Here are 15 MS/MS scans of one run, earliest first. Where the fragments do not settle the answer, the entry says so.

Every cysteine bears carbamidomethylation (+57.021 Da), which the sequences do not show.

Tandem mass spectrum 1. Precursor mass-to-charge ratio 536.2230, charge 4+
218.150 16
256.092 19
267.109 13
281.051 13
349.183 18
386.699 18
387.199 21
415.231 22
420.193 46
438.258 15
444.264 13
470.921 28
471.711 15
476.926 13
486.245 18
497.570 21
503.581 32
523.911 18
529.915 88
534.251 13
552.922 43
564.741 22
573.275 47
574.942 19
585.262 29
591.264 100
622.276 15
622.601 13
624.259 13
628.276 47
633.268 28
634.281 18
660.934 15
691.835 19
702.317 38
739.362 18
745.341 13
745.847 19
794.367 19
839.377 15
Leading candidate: GSEDS[Phospho]PPKHSSNHESHSSR - tentative; GS[Phospho]EDSPPKHSSNHESHSSR - doubtful; GSEDSPPKHS[Phospho]SNHESHSSR - doubtful; GSEDSPPKHSS[Phospho]NHESHSSR - doubtful
Peak annotations for the leading candidate: y3 at 349.183, y4 at 486.245, y5 at 573.275, y6 at 702.317, y7 at 839.377, y7^2 at 420.193, y11-NH3^2 at 624.259, b3-H2O at 256.092

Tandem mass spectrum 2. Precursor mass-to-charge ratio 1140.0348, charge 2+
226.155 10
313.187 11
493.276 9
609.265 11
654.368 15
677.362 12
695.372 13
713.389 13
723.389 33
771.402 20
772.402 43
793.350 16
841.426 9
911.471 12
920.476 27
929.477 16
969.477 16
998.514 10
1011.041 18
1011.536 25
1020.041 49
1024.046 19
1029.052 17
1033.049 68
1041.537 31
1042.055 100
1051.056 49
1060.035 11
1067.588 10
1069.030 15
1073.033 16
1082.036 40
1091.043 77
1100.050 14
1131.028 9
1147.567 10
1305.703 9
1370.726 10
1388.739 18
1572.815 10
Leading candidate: AQGQIRSPTKTHT[Phospho]PSPTS[Phospho]PK - leaning; AQGQIRSPTKTHT[Phospho]PSPT[Phospho]SPK - doubtful
Protein: Adenylyl cyclase-associated protein 2 (Cap2, Q9CYT6); Taxon: Mus musculus
Peak annotations for the leading candidate: y5 at 609.265, y7 at 793.350, b6 at 654.368, b10 at 1067.588, b12 at 1305.703, y2-H2O at 226.155, y3-H3PO4 at 313.187, y7-H3PO4 at 695.372, b7-H2O at 723.389, b13-H3PO4 at 1388.739, b15-H3PO4 at 1572.815, p-H3PO4^2 at 1091.043, p-H2O^2 at 1131.028

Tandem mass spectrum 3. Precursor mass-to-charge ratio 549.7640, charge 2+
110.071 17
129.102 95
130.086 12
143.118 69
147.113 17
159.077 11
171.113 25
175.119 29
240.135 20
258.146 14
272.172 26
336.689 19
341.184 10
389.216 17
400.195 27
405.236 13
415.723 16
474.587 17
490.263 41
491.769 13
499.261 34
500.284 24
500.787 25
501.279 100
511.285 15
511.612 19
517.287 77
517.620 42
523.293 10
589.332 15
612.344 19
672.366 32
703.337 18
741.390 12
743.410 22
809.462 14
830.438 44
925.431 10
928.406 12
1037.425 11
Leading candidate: GLSAT[Phospho]VTGGQK - fairly confident; GLS[Phospho]ATVTGGQK - doubtful
Monoisotopic mass: 1097.5118 Da; Precursor error: +1.5 ppm; Protein: Myelin proteolipid protein (Plp1, P60202); Taxon: Mus musculus
Peak annotations for the leading candidate: y1 at 147.113, y4 at 389.216, y5 at 490.263, y6 at 589.332, y9 at 928.406, b2 at 171.113, b3 at 258.146, y1-H2O at 129.102, y1-NH3 at 130.086, y7-H3PO4 at 672.366, y7-H3PO4^2 at 336.689, y8-H3PO4 at 743.410, y9-H3PO4 at 830.438, y9-H3PO4^2 at 415.723, b3-H2O at 240.135, b6-H3PO4 at 511.285, b7-H3PO4 at 612.344, a2 at 143.118

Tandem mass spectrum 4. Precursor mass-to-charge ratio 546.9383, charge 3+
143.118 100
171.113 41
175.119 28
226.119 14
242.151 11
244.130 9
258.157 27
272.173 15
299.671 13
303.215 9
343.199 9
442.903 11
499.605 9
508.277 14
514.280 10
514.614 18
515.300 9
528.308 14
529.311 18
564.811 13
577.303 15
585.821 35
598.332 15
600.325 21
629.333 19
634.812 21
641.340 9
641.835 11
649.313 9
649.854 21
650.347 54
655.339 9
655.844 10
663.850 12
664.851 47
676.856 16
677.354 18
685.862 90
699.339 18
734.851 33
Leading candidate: GLAEDVTRTT[Phospho]PSRR - leaning; GLAEDVTRT[Phospho]TPSRR - doubtful; GLAEDVT[Phospho]RTTPSRR - doubtful
Protein: Paralemmin-1 (Palm, Q9Z0P4); Taxon: Mus musculus
Peak annotations for the leading candidate: y1 at 175.119, y4^2 at 258.157, y9^2 at 577.303, y10^2 at 634.812, y11^2 at 699.339, y12^2 at 734.851, b2 at 171.113, b3 at 242.151, y9-H3PO4^2 at 528.308, y10-H3PO4^2 at 585.821, y11-H3PO4^2 at 650.347, y12-H3PO4^2 at 685.862, a2 at 143.118, p-H3PO4^3 at 514.280, p-H3PO4^3+i at 514.614

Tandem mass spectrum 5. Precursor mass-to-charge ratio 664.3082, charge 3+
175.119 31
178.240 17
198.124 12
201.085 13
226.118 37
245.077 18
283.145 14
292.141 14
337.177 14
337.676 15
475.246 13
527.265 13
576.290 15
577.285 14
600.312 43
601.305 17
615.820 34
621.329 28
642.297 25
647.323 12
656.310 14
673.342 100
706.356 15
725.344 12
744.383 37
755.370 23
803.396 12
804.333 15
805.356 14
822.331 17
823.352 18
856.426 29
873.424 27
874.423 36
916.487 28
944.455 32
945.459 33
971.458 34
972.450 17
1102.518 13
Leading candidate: KSS[Phospho]PPASSPQAEAPTGGWR - tentative; KS[Phospho]SPPASSPQAEAPTGGWR - doubtful; KSSPPASS[Phospho]PQAEAPTGGWR - doubtful; KSSPPAS[Phospho]SPQAEAPTGGWR - doubtful
Protein: G protein-coupled receptor kinase (GRK6, O70296); Taxon: Mus musculus
Peak annotations for the leading candidate: y1 at 175.119, y4 at 475.246, y5 at 576.290, y6 at 673.342, y6^2 at 337.177, y7 at 744.383, y8 at 873.424, y9 at 944.455, b8 at 822.331, y6-NH3 at 656.310, b2-H2O at 198.124, b8-H2O at 804.333, y9+i at 945.459

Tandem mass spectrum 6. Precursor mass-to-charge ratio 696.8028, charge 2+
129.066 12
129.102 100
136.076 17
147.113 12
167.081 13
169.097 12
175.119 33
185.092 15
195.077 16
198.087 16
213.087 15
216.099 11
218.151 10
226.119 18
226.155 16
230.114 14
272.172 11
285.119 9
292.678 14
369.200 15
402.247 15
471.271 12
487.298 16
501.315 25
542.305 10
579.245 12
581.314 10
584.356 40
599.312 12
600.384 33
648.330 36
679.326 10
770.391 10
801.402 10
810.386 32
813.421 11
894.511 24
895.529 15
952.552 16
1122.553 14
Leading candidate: GASSS[Phospho]S[Phospho]GVVVQVR - doubtful; GASS[Phospho]SS[Phospho]GVVVQVR - doubtful; GASS[Phospho]S[Phospho]SGVVVQVR - doubtful; GAS[Phospho]SSS[Phospho]GVVVQVR - doubtful
Protein: Protein stum homolog (Stum, Q0VBF8); Taxon: Mus musculus
Peak annotations for the leading candidate: y1 at 175.119, y3 at 402.247, y4 at 501.315, y5 at 600.384, b2 at 129.066, b3 at 216.099, b3-H2O at 198.087, b4-H2O at 285.119

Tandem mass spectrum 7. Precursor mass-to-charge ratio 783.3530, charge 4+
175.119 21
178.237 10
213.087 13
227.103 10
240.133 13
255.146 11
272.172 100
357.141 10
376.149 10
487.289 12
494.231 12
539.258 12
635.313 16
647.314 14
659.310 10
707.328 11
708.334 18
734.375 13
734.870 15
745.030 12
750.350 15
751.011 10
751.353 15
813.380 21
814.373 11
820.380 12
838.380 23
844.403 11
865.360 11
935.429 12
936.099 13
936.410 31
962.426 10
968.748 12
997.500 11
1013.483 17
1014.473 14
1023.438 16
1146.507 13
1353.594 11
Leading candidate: AAKPCPTEASPPAASPSGDSS[Phospho]PPATAPYDPR - doubtful; AAKPCPTEASPPAAS[Phospho]PSGDSSPPATAPYDPR - doubtful; AAKPCPTEASPPAASPSGDS[Phospho]SPPATAPYDPR - doubtful; AAKPCPTEASPPAASPS[Phospho]GDSSPPATAPYDPR - doubtful
Peak annotations for the leading candidate: y1 at 175.119, y2 at 272.172, y5 at 647.314, b10 at 1013.483, y2-NH3 at 255.146, y15-H3PO4^2 at 750.350, b8-NH3 at 838.380, internal-PAA at 240.133, internal-PSGD at 357.141, internal-PYD at 376.149

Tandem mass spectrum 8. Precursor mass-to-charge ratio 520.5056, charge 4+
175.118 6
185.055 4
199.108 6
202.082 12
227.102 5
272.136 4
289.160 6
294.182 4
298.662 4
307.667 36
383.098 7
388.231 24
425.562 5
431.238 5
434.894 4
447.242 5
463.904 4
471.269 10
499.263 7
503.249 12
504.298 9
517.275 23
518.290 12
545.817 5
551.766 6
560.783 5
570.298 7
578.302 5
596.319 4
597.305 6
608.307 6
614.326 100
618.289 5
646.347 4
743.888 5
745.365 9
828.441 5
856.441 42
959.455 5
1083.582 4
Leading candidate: SNT[Phospho]PIKVDGKDVMPEVNR - confident
Monoisotopic mass: 2077.9868 Da; Precursor error: +3.1 ppm
Peak annotations: y1 at 175.118, y2 at 289.160, y3 at 388.231, y4 at 517.275, y5 at 614.326, y5^2 at 307.667, y6 at 745.365, y8 at 959.455, y13^2 at 743.888, b2 at 202.082, b3 at 383.098, b10^2 at 560.783, b11^2 at 618.289, y2-NH3 at 272.136, y4-H2O at 499.263, y5-H2O at 596.319, y5-NH3 at 597.305, y5-H2O^2 at 298.662, b2-NH3 at 185.055, b10-H2O^2 at 551.766, internal-PE-CO at 199.108, internal-PE at 227.102

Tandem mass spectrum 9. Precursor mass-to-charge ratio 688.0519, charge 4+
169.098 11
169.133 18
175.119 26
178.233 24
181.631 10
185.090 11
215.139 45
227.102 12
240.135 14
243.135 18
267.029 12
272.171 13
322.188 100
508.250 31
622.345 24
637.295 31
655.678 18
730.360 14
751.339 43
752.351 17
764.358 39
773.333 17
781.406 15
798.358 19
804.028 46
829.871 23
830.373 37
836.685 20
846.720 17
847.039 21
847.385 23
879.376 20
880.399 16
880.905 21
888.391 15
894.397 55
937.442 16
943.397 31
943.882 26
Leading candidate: LEELRDGAES[Phospho]SRDSMEINEADFR - tentative; LEELRDGAESS[Phospho]RDSMEINEADFR - doubtful; LEELRDGAESSRDS[Phospho]MEINEADFR - doubtful
Protein: Brefeldin A-inhibited guanine nucleotide-exchange protein 3 (Arfgef3, Q3UGY8); Taxon: Mus musculus
Peak annotations for the leading candidate: y1 at 175.119, y2 at 322.188, y4 at 508.250, y5 at 637.295, y6 at 751.339, y22^3 at 879.376, b2 at 243.135, b16^2 at 943.397, y7-NH3 at 847.385, b14-H3PO4^2 at 764.358, b15-H3PO4^2 at 829.871, b16-H3PO4^2 at 894.397, a2 at 215.139, b15-H3PO4^2+i at 830.373

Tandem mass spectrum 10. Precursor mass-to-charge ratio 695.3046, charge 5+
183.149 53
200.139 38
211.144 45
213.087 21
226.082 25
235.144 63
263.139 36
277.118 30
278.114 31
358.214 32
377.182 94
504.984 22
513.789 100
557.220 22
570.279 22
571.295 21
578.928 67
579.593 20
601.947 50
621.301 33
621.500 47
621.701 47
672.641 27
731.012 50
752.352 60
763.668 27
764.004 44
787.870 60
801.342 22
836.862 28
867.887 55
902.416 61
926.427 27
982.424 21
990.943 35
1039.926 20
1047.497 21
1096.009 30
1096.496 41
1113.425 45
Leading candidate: SSS[Phospho]PTSHWKPLAPDPS[Phospho]DDEHDPVDSISRPR - doubtful; SS[Phospho]SPTSHWKPLAPDPS[Phospho]DDEHDPVDSISRPR - doubtful; SSSPTS[Phospho]HWKPLAPDPS[Phospho]DDEHDPVDSISRPR - doubtful; S[Phospho]SSPTSHWKPLAPDPS[Phospho]DDEHDPVDSISRPR - doubtful
Peak annotations for the leading candidate: y6^2 at 358.214, y9^2 at 513.789, y10^2 at 571.295, y16-H3PO4^2 at 902.416

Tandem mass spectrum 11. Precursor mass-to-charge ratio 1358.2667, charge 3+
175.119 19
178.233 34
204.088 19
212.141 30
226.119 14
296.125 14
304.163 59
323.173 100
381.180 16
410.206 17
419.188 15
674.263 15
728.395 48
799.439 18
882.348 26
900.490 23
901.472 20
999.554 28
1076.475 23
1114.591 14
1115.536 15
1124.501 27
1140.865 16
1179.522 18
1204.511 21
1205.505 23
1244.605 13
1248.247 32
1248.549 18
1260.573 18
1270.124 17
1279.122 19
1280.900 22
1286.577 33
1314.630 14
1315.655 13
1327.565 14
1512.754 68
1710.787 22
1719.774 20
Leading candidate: ES[Phospho]PPQPPADDGAEEPGSETSDAKSTPTAEDVTAPLVDER - tentative; ESPPQPPADDGAEEPGSETSDAKST[Phospho]PTAEDVTAPLVDER - doubtful; ESPPQPPADDGAEEPGSETSDAKS[Phospho]TPTAEDVTAPLVDER - doubtful; ESPPQPPADDGAEEPGSETS[Phospho]DAKSTPTAEDVTAPLVDER - doubtful
Peak annotations for the leading candidate: y1 at 175.119, y2 at 304.163, y3 at 419.188, y6 at 728.395, y7 at 799.439, y8 at 900.490, y9 at 999.554, y10 at 1114.591, y12 at 1314.630, y14 at 1512.754, b3-H3PO4 at 296.125, internal-PPQ at 323.173, internal-PPAD at 381.180

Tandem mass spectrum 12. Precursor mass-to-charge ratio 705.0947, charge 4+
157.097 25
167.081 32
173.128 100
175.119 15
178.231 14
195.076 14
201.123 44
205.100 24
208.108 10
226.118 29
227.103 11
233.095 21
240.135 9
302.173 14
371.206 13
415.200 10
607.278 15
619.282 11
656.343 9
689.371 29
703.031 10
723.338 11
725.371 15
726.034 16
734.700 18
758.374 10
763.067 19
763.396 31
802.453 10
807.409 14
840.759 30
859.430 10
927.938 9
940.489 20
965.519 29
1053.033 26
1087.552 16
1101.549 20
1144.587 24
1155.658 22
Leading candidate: TVTMIS[Phospho]PEDEQKGEKVYLYTHLR - fairly confident
Monoisotopic mass: 2816.3456 Da; Precursor error: +1.5 ppm
Peak annotations: y1 at 175.119, y5 at 689.371, y6 at 802.453, y7 at 965.519, y17^2 at 1053.033, b2 at 201.123, b3 at 302.173, y18-H3PO4^2 at 1087.552, b4-H2O at 415.200, a2 at 173.128

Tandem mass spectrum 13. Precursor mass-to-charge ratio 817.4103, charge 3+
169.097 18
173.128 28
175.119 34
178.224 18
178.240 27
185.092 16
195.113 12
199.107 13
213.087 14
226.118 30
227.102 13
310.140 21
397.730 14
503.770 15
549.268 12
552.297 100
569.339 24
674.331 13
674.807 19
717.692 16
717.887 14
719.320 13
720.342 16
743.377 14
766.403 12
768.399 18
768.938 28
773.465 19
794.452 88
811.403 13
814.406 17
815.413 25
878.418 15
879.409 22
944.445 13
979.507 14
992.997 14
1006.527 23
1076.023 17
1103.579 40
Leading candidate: GAPAPSPPTS[Phospho]PPPLPPDPQPSPLR - tentative; GAPAPS[Phospho]PPTSPPPLPPDPQPSPLR - doubtful; GAPAPSPPT[Phospho]SPPPLPPDPQPSPLR - doubtful
Protein: IQ motif and SEC7 domain-containing protein 3 (Iqsec3, Q3TES0); Taxon: Mus musculus
Peak annotations for the leading candidate: y1 at 175.119, y5 at 569.339, y7 at 794.452, y7^2 at 397.730, y9 at 1006.527, y9^2 at 503.770, y10 at 1103.579, y10^2 at 552.297, b3 at 226.118, p-H2O^3 at 811.403, internal-AP at 169.097, internal-PS at 185.092, internal-PP at 195.113, internal-PT at 199.107, internal-PD at 213.087, internal-PPD at 310.140

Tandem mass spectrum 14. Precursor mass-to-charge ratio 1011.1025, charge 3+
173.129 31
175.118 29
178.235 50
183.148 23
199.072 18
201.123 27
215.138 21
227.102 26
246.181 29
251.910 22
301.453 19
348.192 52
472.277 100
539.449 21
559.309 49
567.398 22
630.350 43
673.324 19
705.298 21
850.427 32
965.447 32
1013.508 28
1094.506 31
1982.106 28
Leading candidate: SLFLEQS[Phospho]SAGQYTNSDEEDGYASPEVK - doubtful; SLFLEQSSAGQYTNS[Phospho]DEEDGYASPEVK - doubtful; SLFLEQSS[Phospho]AGQYTNSDEEDGYASPEVK - doubtful; SLFLEQSSAGQYT[Phospho]NSDEEDGYASPEVK - doubtful
Protein: RIMS-binding protein 2 (Rimbp2, Q80U40); Taxon: Mus musculus
Peak annotations for the leading candidate: y2 at 246.181, y4 at 472.277, y5 at 559.309, y6 at 630.350, y8 at 850.427, y9 at 965.447, y10 at 1094.506, b2 at 201.123, b3 at 348.192, a2 at 173.129, internal-PE at 227.102

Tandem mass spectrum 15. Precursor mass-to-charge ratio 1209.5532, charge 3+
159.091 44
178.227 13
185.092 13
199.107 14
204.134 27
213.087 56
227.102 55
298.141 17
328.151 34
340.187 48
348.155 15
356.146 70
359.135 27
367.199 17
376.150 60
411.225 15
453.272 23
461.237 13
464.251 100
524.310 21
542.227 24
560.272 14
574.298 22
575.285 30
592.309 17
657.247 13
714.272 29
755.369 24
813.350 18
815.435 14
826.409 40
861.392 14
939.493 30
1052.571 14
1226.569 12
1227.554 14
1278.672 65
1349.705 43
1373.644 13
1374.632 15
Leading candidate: YSPLHNVKLPEADDIQYPS[Phospho]MLLLT[Phospho]ADHDDR - tentative; YSPLHNVKLPEADDIQY[Phospho]PSMLLLT[Phospho]ADHDDR - doubtful; YSPLHNVKLPEADDIQY[Phospho]PS[Phospho]MLLLTADHDDR - doubtful
Protein: Prolyl endopeptidase (Prep, Q9QUR6); Taxon: Mus musculus
Peak annotations for the leading candidate: y4 at 542.227, y5 at 657.247, b3 at 348.155, b4 at 461.237, b8 at 939.493, b9 at 1052.571, b11 at 1278.672, b12 at 1349.705

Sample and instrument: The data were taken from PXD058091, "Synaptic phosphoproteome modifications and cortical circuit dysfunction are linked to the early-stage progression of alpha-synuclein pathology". Organism(s): Mus musculus. The sample: strain: C57; material: sensorimotor cortex homogenate; treatment: monomeric alpha-synuclein (control); time: 3 months post-injection; extract: phosphopeptide enrichment (PolyMAC). Digestion of the proteins employed trypsin. Data were collected with HCD fragmentation on Orbitrap Fusion Lumos.